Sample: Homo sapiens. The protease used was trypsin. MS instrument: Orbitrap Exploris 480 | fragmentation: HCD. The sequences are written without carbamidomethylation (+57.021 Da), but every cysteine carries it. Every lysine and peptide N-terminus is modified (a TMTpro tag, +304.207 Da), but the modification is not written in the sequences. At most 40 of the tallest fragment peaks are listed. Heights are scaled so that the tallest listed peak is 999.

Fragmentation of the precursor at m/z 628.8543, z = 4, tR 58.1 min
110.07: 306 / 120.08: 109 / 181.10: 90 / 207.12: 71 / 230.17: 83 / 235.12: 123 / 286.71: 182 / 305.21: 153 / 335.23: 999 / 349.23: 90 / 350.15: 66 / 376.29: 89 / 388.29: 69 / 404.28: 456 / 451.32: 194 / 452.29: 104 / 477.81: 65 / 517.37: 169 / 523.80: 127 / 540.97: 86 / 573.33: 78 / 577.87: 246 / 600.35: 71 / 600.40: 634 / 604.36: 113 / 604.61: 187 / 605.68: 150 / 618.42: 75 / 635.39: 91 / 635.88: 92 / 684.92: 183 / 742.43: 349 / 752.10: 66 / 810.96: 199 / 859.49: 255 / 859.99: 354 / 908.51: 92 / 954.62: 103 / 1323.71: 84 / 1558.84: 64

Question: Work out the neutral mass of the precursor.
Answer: Evaluating 4 × (m/z − 1.00728) gives 2511.388 Da.

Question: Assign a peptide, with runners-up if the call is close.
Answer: VLT[Phospho]PPHDVDSLPHLRK (confidence 99%)

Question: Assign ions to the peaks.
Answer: 451.32 (y1), 954.62 (y5), 477.81 (y5 2+), 577.87 (y7 2+), 635.39 (y8 2+), 684.92 (y9 2+), 742.43 (y10 2+), 810.96 (y11 2+), 540.97 (y11 3+), 859.49 (y12 2+), 573.33 (y12 3+), 605.68 (y13 3+), 404.28 (b1), 517.37 (b2), 600.40 (b3-H3PO4), 523.80 (b7-H3PO4 2+), 376.29 (a1), 604.36 (p-H3PO4 4+), 207.12 (internal PH-CO), 235.12 (internal PH), 350.15 (internal PHD), 110.07 (Imm-H), 305.21 (whole tag), 604.61 (p-H3PO4 4+ iso1), 635.88 (y8 2+ iso1), 859.99 (y12 2+ iso1)

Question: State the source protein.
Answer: Calmodulin-regulated spectrin-associated protein 3 (CAMSAP3, Q9P1Y5), residues 797 to 812.

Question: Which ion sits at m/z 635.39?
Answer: The annotation at m/z 635.39 is y8 2+, which stands for the last 8 residues (DSLPHLRK), charge 2+.

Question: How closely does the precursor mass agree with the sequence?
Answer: Calculated m/z: 628.8538; error: +0.8 ppm.